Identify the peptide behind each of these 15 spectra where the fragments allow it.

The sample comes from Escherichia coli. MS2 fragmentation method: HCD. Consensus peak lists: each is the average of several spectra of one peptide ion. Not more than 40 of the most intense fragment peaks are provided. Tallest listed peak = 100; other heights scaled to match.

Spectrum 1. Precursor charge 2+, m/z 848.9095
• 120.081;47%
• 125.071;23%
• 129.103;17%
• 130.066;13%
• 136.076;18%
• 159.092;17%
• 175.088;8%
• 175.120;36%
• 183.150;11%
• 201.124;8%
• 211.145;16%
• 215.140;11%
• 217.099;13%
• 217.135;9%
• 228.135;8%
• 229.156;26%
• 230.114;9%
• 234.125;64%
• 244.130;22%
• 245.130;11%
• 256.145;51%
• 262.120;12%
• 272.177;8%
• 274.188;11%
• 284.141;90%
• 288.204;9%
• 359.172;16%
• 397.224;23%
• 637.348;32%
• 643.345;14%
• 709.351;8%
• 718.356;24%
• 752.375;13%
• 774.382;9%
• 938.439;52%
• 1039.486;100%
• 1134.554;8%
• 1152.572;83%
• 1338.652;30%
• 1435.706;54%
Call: NFPWLTGEDYWLR
Est. probability: 99%
Modified residues: none; Protein's organism: Escherichia coli; Stretches of unproven order: N1-F2, G7-E8, Y10-W11
Fragment annotation:
• 120.081;47% = imm. F
• 125.071;23% = ?
• 129.103;17% = ?
• 130.066;13% = ?
• 136.076;18% = imm. Y
• 159.092;17% = imm. W
• 175.088;8% = ?
• 175.120;36% = y1
• 183.150;11% = ?
• 201.124;8% = ?
• 211.145;16% = ?
• 215.140;11% = int(LT)
• 217.099;13% = ?
• 217.135;9% = int(FP-CO)
• 228.135;8% = ?
• 229.156;26% = ?
• 230.114;9% = ?
• 234.125;64% = a2
• 244.130;22% = ?
• 245.130;11% = int(FP)
• 256.145;51% = int(PW-CO)
• 262.120;12% = b2
• 272.177;8% = ?
• 274.188;11% = ?
• 284.141;90% = int(PW)
• 288.204;9% = y2
• 359.172;16% = b3
• 397.224;23% = int(PWL)
• 637.348;32% = y4
• 643.345;14% = ?
• 709.351;8% = y11-H2O(2+)
• 718.356;24% = y11(2+)
• 752.375;13% = y5
• 774.382;9% = ?
• 938.439;52% = y7
• 1039.486;100% = y8
• 1134.554;8% = y9-H2O
• 1152.572;83% = y9
• 1338.652;30% = y10
• 1435.706;54% = y11

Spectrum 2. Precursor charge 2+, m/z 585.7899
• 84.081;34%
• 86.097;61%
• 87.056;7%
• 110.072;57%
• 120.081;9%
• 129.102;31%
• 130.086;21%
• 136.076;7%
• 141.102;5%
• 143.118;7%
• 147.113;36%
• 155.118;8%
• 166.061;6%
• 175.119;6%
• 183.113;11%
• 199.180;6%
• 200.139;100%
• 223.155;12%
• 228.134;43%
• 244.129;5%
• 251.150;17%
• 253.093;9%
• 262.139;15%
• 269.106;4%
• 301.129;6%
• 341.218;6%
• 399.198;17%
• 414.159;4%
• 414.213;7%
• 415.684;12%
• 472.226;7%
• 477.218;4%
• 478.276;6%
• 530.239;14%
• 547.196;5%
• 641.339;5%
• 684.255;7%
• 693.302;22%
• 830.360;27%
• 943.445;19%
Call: NIIHYMHDK
Est. probability: 99%
Modified residues: none; Stretches of unproven order: N1-I2
Fragment annotation:
• 84.081;34% = imm. K-NH3
• 86.097;61% = imm. L/I
• 87.056;7% = a1
• 110.072;57% = imm. H
• 120.081;9% = ?
• 129.102;31% = y1-H2O
• 130.086;21% = y1-NH3
• 136.076;7% = imm. Y
• 141.102;5% = ?
• 143.118;7% = ?
• 147.113;36% = y1
• 155.118;8% = ?
• 166.061;6% = ?
• 175.119;6% = ?
• 183.113;11% = ?
• 199.180;6% = ?
• 200.139;100% = a2
• 223.155;12% = int(IH-CO)
• 228.134;43% = b2
• 244.129;5% = y2-H2O
• 251.150;17% = int(IH)
• 253.093;9% = int(HD)
• 262.139;15% = y2
• 269.106;4% = int(MH)
• 301.129;6% = int(HY)
• 341.218;6% = b3
• 399.198;17% = y3
• 414.159;4% = ?
• 414.213;7% = int(IHY)
• 415.684;12% = y6(2+)
• 472.226;7% = y7(2+)
• 477.218;4% = ?
• 478.276;6% = b4
• 530.239;14% = y4
• 547.196;5% = int(YMHD)
• 641.339;5% = b5
• 684.255;7% = ?
• 693.302;22% = y5
• 830.360;27% = y6
• 943.445;19% = y7

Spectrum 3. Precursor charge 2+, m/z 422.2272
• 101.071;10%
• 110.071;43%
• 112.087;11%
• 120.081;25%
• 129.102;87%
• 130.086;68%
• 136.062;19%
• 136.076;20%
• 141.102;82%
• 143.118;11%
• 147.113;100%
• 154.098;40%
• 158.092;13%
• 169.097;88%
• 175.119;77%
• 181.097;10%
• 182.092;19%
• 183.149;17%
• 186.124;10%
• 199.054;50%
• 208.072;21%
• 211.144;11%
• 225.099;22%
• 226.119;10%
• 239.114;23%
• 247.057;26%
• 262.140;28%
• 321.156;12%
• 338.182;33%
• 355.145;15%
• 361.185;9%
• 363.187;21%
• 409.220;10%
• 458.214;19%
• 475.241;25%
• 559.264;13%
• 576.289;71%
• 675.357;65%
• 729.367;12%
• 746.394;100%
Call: PAVTHYR
Est. probability: 99%
Modified residues: none; Stretches of unproven order: none
Fragment annotation:
• 101.071;10% = ?
• 110.071;43% = imm. H
• 112.087;11% = imm. R-NH3
• 120.081;25% = ?
• 129.102;87% = ?
• 130.086;68% = ?
• 136.062;19% = ?
• 136.076;20% = imm. Y
• 141.102;82% = a2
• 143.118;11% = ?
• 147.113;100% = ?
• 154.098;40% = ?
• 158.092;13% = y1-NH3
• 169.097;88% = b2
• 175.119;77% = y1
• 181.097;10% = ?
• 182.092;19% = ?
• 183.149;17% = ?
• 186.124;10% = ?
• 199.054;50% = ?
• 208.072;21% = ?
• 211.144;11% = ?
• 225.099;22% = ?
• 226.119;10% = ?
• 239.114;23% = int(TH)
• 247.057;26% = ?
• 262.140;28% = ?
• 321.156;12% = y2-NH3
• 338.182;33% = y2
• 355.145;15% = ?
• 361.185;9% = ?
• 363.187;21% = ?
• 409.220;10% = int(AVTH)
• 458.214;19% = y3-NH3
• 475.241;25% = y3
• 559.264;13% = y4-NH3
• 576.289;71% = y4
• 675.357;65% = y5
• 729.367;12% = y6-NH3
• 746.394;100% = y6

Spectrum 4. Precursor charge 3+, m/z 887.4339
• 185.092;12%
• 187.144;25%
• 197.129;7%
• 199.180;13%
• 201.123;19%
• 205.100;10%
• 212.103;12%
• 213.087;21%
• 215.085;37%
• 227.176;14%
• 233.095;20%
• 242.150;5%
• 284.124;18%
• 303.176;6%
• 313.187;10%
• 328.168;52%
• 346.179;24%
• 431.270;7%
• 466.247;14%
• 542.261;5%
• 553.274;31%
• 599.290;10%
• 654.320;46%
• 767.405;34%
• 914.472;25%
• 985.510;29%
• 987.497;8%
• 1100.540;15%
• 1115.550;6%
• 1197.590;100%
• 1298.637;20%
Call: MTIISEAGTQTTQTPDAFLTSYQR
Est. probability: 99%
Modified residues: none; Protein's organism: Escherichia coli; Stretches of unproven order: M1-T2, I4-Q13, S21-Y22, Q23-R24
Fragment annotation:
• 185.092;12% = int(PD-CO)
• 187.144;25% = ?
• 197.129;7% = ?
• 199.180;13% = int(II-CO)
• 201.123;19% = int(IS)
• 205.100;10% = a2
• 212.103;12% = ?
• 213.087;21% = int(PD)
• 215.085;37% = b2-H2O
• 227.176;14% = int(II)
• 233.095;20% = b2
• 242.150;5% = ?
• 284.124;18% = int(PDA)
• 303.176;6% = y2
• 313.187;10% = ?
• 328.168;52% = b3-H2O
• 346.179;24% = b3
• 431.270;7% = ?
• 466.247;14% = ?
• 542.261;5% = y9-NH3(2+)
• 553.274;31% = y4
• 599.290;10% = ?
• 654.320;46% = y5
• 767.405;34% = y6
• 914.472;25% = y7
• 985.510;29% = y8
• 987.497;8% = ?
• 1100.540;15% = y9
• 1115.550;6% = ?
• 1197.590;100% = y10
• 1298.637;20% = y11

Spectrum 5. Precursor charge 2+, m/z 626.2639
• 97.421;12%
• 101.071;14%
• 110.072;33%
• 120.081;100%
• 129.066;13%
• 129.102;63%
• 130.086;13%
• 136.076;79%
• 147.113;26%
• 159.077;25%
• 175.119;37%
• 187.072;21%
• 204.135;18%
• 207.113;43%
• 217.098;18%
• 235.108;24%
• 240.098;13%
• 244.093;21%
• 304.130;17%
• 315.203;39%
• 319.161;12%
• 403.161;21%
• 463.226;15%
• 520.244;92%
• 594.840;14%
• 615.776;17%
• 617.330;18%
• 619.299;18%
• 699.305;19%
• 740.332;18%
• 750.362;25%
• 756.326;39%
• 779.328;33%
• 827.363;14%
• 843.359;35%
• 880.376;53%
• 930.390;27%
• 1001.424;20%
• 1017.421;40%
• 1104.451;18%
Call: N(deam)AGQTC(cam)VC(cam)ANR
Est. probability: 99%
Modified residues: deamidation on N1, carbamidomethylation on C6 and carbamidomethylation on C8; Protein's organism: Escherichia coli; Stretches of unproven order: N1-A2, V7-N10
Fragment annotation:
• 97.421;12% = ?
• 101.071;14% = imm. Q
• 110.072;33% = ?
• 120.081;100% = ?
• 129.066;13% = ?
• 129.102;63% = ?
• 130.086;13% = ?
• 136.076;79% = ?
• 147.113;26% = ?
• 159.077;25% = a2
• 175.119;37% = y1
• 187.072;21% = b2
• 204.135;18% = ?
• 207.113;43% = ?
• 217.098;18% = ?
• 235.108;24% = ?
• 240.098;13% = ?
• 244.093;21% = b3
• 304.130;17% = ?
• 315.203;39% = ?
• 319.161;12% = ?
• 403.161;21% = ?
• 463.226;15% = ?
• 520.244;92% = ?
• 594.840;14% = ?
• 615.776;17% = ?
• 617.330;18% = ?
• 619.299;18% = y5
• 699.305;19% = ?
• 740.332;18% = ?
• 750.362;25% = ?
• 756.326;39% = ?
• 779.328;33% = y6
• 827.363;14% = ?
• 843.359;35% = ?
• 880.376;53% = y7
• 930.390;27% = ?
• 1001.424;20% = ?
• 1017.421;40% = ?
• 1104.451;18% = ?

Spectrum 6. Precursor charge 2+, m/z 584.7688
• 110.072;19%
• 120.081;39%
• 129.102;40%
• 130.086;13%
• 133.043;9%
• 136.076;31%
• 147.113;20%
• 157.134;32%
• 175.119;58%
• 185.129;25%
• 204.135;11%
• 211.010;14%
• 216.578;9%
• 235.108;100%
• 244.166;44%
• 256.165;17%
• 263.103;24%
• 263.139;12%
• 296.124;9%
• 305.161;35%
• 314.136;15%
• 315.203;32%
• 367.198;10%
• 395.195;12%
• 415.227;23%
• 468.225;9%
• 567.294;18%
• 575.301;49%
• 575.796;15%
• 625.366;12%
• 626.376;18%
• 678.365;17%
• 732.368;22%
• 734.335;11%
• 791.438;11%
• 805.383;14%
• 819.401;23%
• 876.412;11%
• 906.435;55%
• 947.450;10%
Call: N(deam)FSSC(cam)SAVAPK
Est. probability: 99%
Modified residues: deamidation on N1 and carbamidomethylation on C5; Stretches of unproven order: N1-F2, C5-V8
Fragment annotation:
• 110.072;19% = ?
• 120.081;39% = imm. F
• 129.102;40% = y1-H2O
• 130.086;13% = y1-NH3
• 133.043;9% = imm. C(cam)
• 136.076;31% = ?
• 147.113;20% = y1
• 157.134;32% = ?
• 175.119;58% = ?
• 185.129;25% = ?
• 204.135;11% = ?
• 211.010;14% = ?
• 216.578;9% = ?
• 235.108;100% = a2
• 244.166;44% = y2
• 256.165;17% = ?
• 263.103;24% = b2
• 263.139;12% = ?
• 296.124;9% = ?
• 305.161;35% = ?
• 314.136;15% = ?
• 315.203;32% = y3
• 367.198;10% = ?
• 395.195;12% = ?
• 415.227;23% = ?
• 468.225;9% = ?
• 567.294;18% = ?
• 575.301;49% = ?
• 575.796;15% = ?
• 625.366;12% = ?
• 626.376;18% = ?
• 678.365;17% = ?
• 732.368;22% = y7
• 734.335;11% = ?
• 791.438;11% = ?
• 805.383;14% = ?
• 819.401;23% = y8
• 876.412;11% = ?
• 906.435;55% = y9
• 947.450;10% = ?

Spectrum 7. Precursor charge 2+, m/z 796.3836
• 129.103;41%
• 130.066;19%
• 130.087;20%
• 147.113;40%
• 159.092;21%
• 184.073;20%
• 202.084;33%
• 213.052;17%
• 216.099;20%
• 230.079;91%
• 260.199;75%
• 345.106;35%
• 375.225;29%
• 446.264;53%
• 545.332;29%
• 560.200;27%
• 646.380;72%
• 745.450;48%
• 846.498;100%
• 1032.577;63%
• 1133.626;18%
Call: NDDNTWTVTVADLK
Est. probability: 99%
Modified residues: none; Protein's organism: Escherichia coli; Stretches of unproven order: N1-D2
Fragment annotation:
• 129.103;41% = y1-H2O
• 130.066;19% = ?
• 130.087;20% = y1-NH3
• 147.113;40% = y1
• 159.092;21% = imm. W
• 184.073;20% = ?
• 202.084;33% = a2
• 213.052;17% = b2-NH3
• 216.099;20% = int(NT)
• 230.079;91% = b2
• 260.199;75% = y2
• 345.106;35% = b3
• 375.225;29% = y3
• 446.264;53% = y4
• 545.332;29% = y5
• 560.200;27% = b5
• 646.380;72% = y6
• 745.450;48% = y7
• 846.498;100% = y8
• 1032.577;63% = y9
• 1133.626;18% = y10

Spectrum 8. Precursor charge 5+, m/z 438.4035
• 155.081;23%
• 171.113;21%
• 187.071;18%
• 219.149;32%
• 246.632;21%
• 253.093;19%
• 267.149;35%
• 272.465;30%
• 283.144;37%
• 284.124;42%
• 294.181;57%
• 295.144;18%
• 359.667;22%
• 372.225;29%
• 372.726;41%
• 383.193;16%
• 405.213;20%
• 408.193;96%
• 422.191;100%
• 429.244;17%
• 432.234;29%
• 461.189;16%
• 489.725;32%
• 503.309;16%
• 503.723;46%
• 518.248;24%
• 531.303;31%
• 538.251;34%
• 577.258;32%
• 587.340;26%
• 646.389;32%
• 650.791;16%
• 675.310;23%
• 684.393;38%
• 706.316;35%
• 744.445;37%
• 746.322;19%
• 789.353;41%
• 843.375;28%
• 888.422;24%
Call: PGEVHGEHYFFVNHDEFK
Est. probability: 99%
Modified residues: none; Protein's organism: Escherichia coli; Stretches of unproven order: P1-G2, H5-E7, D15-E16, F17-K18
Fragment annotation:
• 155.081;23% = b2
• 171.113;21% = ?
• 187.071;18% = int(GE)
• 219.149;32% = ?
• 246.632;21% = ?
• 253.093;19% = int(HD)
• 267.149;35% = int(FF-CO)
• 272.465;30% = ?
• 283.144;37% = ?
• 284.124;42% = b3
• 294.181;57% = y2
• 295.144;18% = int(FF)
• 359.667;22% = ?
• 372.225;29% = ?
• 372.726;41% = ?
• 383.193;16% = b4
• 405.213;20% = y3-H2O
• 408.193;96% = ?
• 422.191;100% = b8(2+)
• 429.244;17% = ?
• 432.234;29% = ?
• 461.189;16% = int(HGEH)
• 489.725;32% = ?
• 503.309;16% = ?
• 503.723;46% = b9(2+)
• 518.248;24% = y8(2+)
• 531.303;31% = ?
• 538.251;34% = y4
• 577.258;32% = ?
• 587.340;26% = ?
• 646.389;32% = ?
• 650.791;16% = b11(2+)
• 675.310;23% = y5
• 684.393;38% = ?
• 706.316;35% = b7
• 744.445;37% = ?
• 746.322;19% = ?
• 789.353;41% = y6
• 843.375;28% = b8
• 888.422;24% = y7

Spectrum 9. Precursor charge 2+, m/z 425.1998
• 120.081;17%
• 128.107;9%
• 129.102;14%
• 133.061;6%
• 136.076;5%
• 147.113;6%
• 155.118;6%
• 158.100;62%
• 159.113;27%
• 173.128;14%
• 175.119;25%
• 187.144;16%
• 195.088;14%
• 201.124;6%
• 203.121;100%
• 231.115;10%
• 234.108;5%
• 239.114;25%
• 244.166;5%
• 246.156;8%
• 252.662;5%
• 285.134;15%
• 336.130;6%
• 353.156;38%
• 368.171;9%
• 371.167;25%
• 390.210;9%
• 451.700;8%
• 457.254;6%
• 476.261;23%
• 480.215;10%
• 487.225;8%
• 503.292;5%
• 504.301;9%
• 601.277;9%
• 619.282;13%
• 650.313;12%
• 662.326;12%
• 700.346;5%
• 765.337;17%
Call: MVTFHTN
Est. probability: 98%
Modified residues: none; Protein's organism: Escherichia coli; Stretches of unproven order: M1-V2, T3-F4
Fragment annotation:
• 120.081;17% = imm. F
• 128.107;9% = ?
• 129.102;14% = ?
• 133.061;6% = y1
• 136.076;5% = ?
• 147.113;6% = ?
• 155.118;6% = ?
• 158.100;62% = ?
• 159.113;27% = ?
• 173.128;14% = ?
• 175.119;25% = ?
• 187.144;16% = ?
• 195.088;14% = ?
• 201.124;6% = ?
• 203.121;100% = a2
• 231.115;10% = b2
• 234.108;5% = y2
• 239.114;25% = ?
• 244.166;5% = ?
• 246.156;8% = ?
• 252.662;5% = ?
• 285.134;15% = ?
• 336.130;6% = ?
• 353.156;38% = y3-H2O
• 368.171;9% = ?
• 371.167;25% = y3
• 390.210;9% = ?
• 451.700;8% = ?
• 457.254;6% = ?
• 476.261;23% = ?
• 480.215;10% = ?
• 487.225;8% = int(TFHT)
• 503.292;5% = ?
• 504.301;9% = ?
• 601.277;9% = y5-H2O
• 619.282;13% = y5
• 650.313;12% = ?
• 662.326;12% = ?
• 700.346;5% = y6-H2O
• 765.337;17% = ?

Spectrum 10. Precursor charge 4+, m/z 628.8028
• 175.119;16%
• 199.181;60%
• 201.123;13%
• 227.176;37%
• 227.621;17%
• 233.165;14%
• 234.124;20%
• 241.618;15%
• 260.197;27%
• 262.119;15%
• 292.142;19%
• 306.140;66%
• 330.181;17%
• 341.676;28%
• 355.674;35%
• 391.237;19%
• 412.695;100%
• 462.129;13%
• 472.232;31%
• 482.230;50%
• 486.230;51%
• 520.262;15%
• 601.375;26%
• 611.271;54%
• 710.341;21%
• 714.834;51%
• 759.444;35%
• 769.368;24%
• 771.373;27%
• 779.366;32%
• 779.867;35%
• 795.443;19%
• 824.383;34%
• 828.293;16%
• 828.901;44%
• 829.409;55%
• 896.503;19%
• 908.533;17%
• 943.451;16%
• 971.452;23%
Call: MRGHEVNFIC(cam)ADDAHGTPIMLK
Est. probability: 99%
Modified residues: carbamidomethylation on C10; Protein's organism: Escherichia coli; Stretches of unproven order: M1-H4, C10-A14, G16-T17, P18-I19, L21-K22
Fragment annotation:
• 175.119;16% = ?
• 199.181;60% = ?
• 201.123;13% = ?
• 227.176;37% = ?
• 227.621;17% = ?
• 233.165;14% = ?
• 234.124;20% = int(NF-CO)
• 241.618;15% = b4(2+)
• 260.197;27% = y2
• 262.119;15% = int(NF)
• 292.142;19% = ?
• 306.140;66% = b5(2+)
• 330.181;17% = ?
• 341.676;28% = ?
• 355.674;35% = b6(2+)
• 391.237;19% = y3
• 412.695;100% = b7(2+)
• 462.129;13% = int(C(cam)ADD)
• 472.232;31% = ?
• 482.230;50% = b4
• 486.230;51% = b8(2+)
• 520.262;15% = ?
• 601.375;26% = y5
• 611.271;54% = b5
• 710.341;21% = b6
• 714.834;51% = y13(2+)
• 759.444;35% = y7
• 769.368;24% = ?
• 771.373;27% = y14(2+)
• 779.366;32% = ?
• 779.867;35% = ?
• 795.443;19% = ?
• 824.383;34% = b7
• 828.293;16% = ?
• 828.901;44% = ?
• 829.409;55% = ?
• 896.503;19% = y8
• 908.533;17% = ?
• 943.451;16% = a8
• 971.452;23% = b8

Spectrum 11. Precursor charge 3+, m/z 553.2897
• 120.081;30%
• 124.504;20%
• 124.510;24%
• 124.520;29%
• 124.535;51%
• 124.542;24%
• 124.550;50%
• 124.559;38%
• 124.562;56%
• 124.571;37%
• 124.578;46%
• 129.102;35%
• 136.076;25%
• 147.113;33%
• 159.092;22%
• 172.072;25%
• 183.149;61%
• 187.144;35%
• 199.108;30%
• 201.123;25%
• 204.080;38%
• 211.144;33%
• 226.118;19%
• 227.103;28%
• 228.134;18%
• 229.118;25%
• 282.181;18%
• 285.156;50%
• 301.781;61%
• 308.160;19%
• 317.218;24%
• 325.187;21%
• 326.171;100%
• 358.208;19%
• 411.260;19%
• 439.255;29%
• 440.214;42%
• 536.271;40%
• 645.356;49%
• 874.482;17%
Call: NGLLWDNSLNVDGIK
Est. probability: 90%
Modified residues: none; Protein's organism: Escherichia coli; Stretches of unproven order: N1-G2, L4-L9, N10-D12, G13-I14
Fragment annotation:
• 120.081;30% = ?
• 124.504;20% = ?
• 124.510;24% = ?
• 124.520;29% = ?
• 124.535;51% = ?
• 124.542;24% = ?
• 124.550;50% = ?
• 124.559;38% = ?
• 124.562;56% = ?
• 124.571;37% = ?
• 124.578;46% = ?
• 129.102;35% = y1-H2O
• 136.076;25% = ?
• 147.113;33% = y1
• 159.092;22% = imm. W
• 172.072;25% = b2
• 183.149;61% = ?
• 187.144;35% = ?
• 199.108;30% = ?
• 201.123;25% = ?
• 204.080;38% = ?
• 211.144;33% = ?
• 226.118;19% = ?
• 227.103;28% = ?
• 228.134;18% = ?
• 229.118;25% = ?
• 282.181;18% = ?
• 285.156;50% = b3
• 301.781;61% = ?
• 308.160;19% = ?
• 317.218;24% = y3
• 325.187;21% = ?
• 326.171;100% = ?
• 358.208;19% = ?
• 411.260;19% = ?
• 439.255;29% = ?
• 440.214;42% = ?
• 536.271;40% = ?
• 645.356;49% = y6
• 874.482;17% = ?

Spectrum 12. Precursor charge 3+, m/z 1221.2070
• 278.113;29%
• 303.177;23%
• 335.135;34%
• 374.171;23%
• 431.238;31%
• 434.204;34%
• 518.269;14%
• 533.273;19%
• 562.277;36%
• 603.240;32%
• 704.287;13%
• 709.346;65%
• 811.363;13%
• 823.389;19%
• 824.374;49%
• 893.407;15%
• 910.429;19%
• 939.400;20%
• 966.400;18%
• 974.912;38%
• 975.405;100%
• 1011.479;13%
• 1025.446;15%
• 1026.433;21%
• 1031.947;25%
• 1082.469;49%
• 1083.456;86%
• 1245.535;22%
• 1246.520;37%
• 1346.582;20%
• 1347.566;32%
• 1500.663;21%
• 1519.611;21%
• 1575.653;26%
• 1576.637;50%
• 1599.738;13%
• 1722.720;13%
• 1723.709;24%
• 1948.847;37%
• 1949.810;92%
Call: NYGVVYDVTSWTDVLPEFGGDTYGSDN(deam)FMQQR
Est. probability: 99%
Modified residues: deamidation on N27; Protein's organism: Escherichia coli; Stretches of unproven order: N1-Y2, Y6-D7, S10-D13, P16-E17, G20-D21, Q31-R32
Fragment annotation:
• 278.113;29% = b2
• 303.177;23% = y2
• 335.135;34% = b3
• 374.171;23% = int(PEF)
• 431.238;31% = y3
• 434.204;34% = b4
• 518.269;14% = ?
• 533.273;19% = b5
• 562.277;36% = y4
• 603.240;32% = int(PEFGGD)
• 704.287;13% = ?
• 709.346;65% = y5
• 811.363;13% = b7
• 823.389;19% = ?
• 824.374;49% = y6
• 893.407;15% = b8-NH3
• 910.429;19% = b8
• 939.400;20% = y7
• 966.400;18% = y17-H2O(2+)
• 974.912;38% = ?
• 975.405;100% = y17(2+)
• 1011.479;13% = b9
• 1025.446;15% = ?
• 1026.433;21% = y8
• 1031.947;25% = y18(2+)
• 1082.469;49% = ?
• 1083.456;86% = y9
• 1245.535;22% = ?
• 1246.520;37% = y10
• 1346.582;20% = ?
• 1347.566;32% = y11
• 1500.663;21% = b13
• 1519.611;21% = y13
• 1575.653;26% = ?
• 1576.637;50% = y14
• 1599.738;13% = b14
• 1722.720;13% = ?
• 1723.709;24% = y15
• 1948.847;37% = ?
• 1949.810;92% = y17

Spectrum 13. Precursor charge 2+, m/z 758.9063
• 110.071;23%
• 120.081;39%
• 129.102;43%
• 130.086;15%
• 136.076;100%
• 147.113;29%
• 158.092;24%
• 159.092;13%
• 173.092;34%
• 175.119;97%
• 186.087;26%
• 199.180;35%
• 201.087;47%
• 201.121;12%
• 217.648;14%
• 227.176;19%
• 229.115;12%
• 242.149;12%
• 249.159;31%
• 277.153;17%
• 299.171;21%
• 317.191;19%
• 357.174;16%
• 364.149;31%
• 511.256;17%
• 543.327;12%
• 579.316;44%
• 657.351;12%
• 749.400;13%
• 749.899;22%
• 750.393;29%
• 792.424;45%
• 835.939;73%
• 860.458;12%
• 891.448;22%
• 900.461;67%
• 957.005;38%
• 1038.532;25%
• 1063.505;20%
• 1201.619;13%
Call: NALAM(ox)RWIVEAAR
Est. probability: 50%
Alternative assignments: NALAMRW(ox)IVEAAR, 40%
The doubt is over which residue is modified.
Protein's organism: Escherichia coli
Fragment annotation, assuming the first:
• 110.071;23% = ?
• 120.081;39% = ?
• 129.102;43% = ?
• 130.086;15% = ?
• 136.076;100% = ?
• 147.113;29% = ?
• 158.092;24% = a2
• 159.092;13% = imm. W
• 173.092;34% = ?
• 175.119;97% = y1
• 186.087;26% = b2
• 199.180;35% = ?
• 201.087;47% = ?
• 201.121;12% = ?
• 217.648;14% = ?
• 227.176;19% = ?
• 229.115;12% = ?
• 242.149;12% = ?
• 249.159;31% = ?
• 277.153;17% = ?
• 299.171;21% = b3
• 317.191;19% = y3
• 357.174;16% = ?
• 364.149;31% = ?
• 511.256;17% = ?
• 543.327;12% = ?
• 579.316;44% = ?
• 657.351;12% = y11-H2O(2+)
• 749.400;13% = ?
• 749.899;22% = precursor-H2O(2+)
• 750.393;29% = precursor-NH3(2+)
• 792.424;45% = ?
• 835.939;73% = ?
• 860.458;12% = ?
• 891.448;22% = ?
• 900.461;67% = ?
• 957.005;38% = ?
• 1038.532;25% = ?
• 1063.505;20% = ?
• 1201.619;13% = y10-NH3

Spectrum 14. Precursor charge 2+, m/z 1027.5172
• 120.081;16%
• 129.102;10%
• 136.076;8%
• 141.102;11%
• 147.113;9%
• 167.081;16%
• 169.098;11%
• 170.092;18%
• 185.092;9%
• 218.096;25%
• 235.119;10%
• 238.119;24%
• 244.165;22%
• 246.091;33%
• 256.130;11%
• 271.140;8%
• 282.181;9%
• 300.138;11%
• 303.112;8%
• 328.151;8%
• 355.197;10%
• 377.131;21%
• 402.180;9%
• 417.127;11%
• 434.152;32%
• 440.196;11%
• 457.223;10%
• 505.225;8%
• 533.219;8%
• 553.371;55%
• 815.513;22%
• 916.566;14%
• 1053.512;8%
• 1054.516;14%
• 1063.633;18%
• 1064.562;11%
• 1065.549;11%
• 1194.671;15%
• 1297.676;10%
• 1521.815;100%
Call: NMMGVPTEMFTPLFVIAR
Est. probability: 90%
Modified residues: none; Protein's organism: Escherichia coli; Stretches of unproven order: N1-M2, P6-E8, P12-R18
Fragment annotation:
• 120.081;16% = imm. F
• 129.102;10% = ?
• 136.076;8% = ?
• 141.102;11% = ?
• 147.113;9% = ?
• 167.081;16% = ?
• 169.098;11% = ?
• 170.092;18% = ?
• 185.092;9% = ?
• 218.096;25% = a2
• 235.119;10% = ?
• 238.119;24% = ?
• 244.165;22% = ?
• 246.091;33% = b2
• 256.130;11% = ?
• 271.140;8% = ?
• 282.181;9% = ?
• 300.138;11% = ?
• 303.112;8% = ?
• 328.151;8% = int(PTE)
• 355.197;10% = int(GVPT)
• 377.131;21% = b3
• 402.180;9% = ?
• 417.127;11% = b4-NH3
• 434.152;32% = b4
• 440.196;11% = ?
• 457.223;10% = ?
• 505.225;8% = a5
• 533.219;8% = b5
• 553.371;55% = ?
• 815.513;22% = y7
• 916.566;14% = y8
• 1053.512;8% = ?
• 1054.516;14% = ?
• 1063.633;18% = y9
• 1064.562;11% = ?
• 1065.549;11% = ?
• 1194.671;15% = y10
• 1297.676;10% = ?
• 1521.815;100% = y13

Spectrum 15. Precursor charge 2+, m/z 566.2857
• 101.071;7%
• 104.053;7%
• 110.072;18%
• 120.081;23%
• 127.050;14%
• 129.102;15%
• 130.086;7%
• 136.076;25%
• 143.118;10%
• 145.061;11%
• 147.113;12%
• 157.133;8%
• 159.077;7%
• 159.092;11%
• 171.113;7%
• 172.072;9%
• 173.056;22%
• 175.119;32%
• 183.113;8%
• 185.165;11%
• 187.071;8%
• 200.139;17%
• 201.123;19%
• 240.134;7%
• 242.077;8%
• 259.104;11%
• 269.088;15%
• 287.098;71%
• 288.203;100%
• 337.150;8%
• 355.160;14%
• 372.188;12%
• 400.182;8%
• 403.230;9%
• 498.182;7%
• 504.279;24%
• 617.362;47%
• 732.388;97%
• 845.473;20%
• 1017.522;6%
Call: N(deam)GNIDLTDLR
Est. probability: 65%
Alternative assignments: NGN(deam)IDLTDLR, 30%
The doubt is over which residue is modified.
Protein's organism: Escherichia coli
Fragment annotation, assuming the first:
• 101.071;7% = ?
• 104.053;7% = ?
• 110.072;18% = ?
• 120.081;23% = ?
• 127.050;14% = ?
• 129.102;15% = ?
• 130.086;7% = ?
• 136.076;25% = ?
• 143.118;10% = ?
• 145.061;11% = a2
• 147.113;12% = ?
• 157.133;8% = ?
• 159.077;7% = ?
• 159.092;11% = ?
• 171.113;7% = ?
• 172.072;9% = int(GN)
• 173.056;22% = b2
• 175.119;32% = y1
• 183.113;8% = ?
• 185.165;11% = ?
• 187.071;8% = ?
• 200.139;17% = ?
• 201.123;19% = ?
• 240.134;7% = ?
• 242.077;8% = ?
• 259.104;11% = a3
• 269.088;15% = b3-H2O
• 287.098;71% = b3
• 288.203;100% = y2
• 337.150;8% = ?
• 355.160;14% = ?
• 372.188;12% = a4
• 400.182;8% = b4
• 403.230;9% = y3
• 498.182;7% = b5-NH3
• 504.279;24% = y4
• 617.362;47% = y5
• 732.388;97% = y6
• 845.473;20% = y7
• 1017.522;6% = ?